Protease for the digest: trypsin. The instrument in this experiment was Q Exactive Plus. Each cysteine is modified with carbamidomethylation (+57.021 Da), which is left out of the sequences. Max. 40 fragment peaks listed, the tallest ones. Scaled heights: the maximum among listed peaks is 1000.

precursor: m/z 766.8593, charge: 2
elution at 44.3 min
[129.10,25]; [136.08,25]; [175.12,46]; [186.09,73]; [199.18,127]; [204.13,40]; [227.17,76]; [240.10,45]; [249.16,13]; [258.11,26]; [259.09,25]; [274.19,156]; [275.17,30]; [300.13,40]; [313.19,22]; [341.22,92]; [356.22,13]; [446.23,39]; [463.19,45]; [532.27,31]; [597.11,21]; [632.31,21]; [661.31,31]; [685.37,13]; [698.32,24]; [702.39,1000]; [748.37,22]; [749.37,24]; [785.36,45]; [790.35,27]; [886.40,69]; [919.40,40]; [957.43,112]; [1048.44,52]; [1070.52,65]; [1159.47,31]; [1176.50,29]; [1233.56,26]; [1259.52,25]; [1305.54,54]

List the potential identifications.
NANYLATSHDGDVR (0.99)

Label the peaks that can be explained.
imm(Y): 136.08
y1: 175.12
b2: 186.09
y2: 274.19
b3: 300.13
y4: 446.23
b4: 463.19
y6: 698.32
y7: 785.36
y8: 886.40
y9: 957.43
y10: 1070.52
b12: 1259.52
Likely interfering peptide: ILEQEEEEEQAGK (2+), giving y2 204.13, b2 227.17, y3 275.17, b3 356.22, y5 532.27, y6 661.31, y8 919.40, y9 1048.44, y10 1176.50, y11 1305.54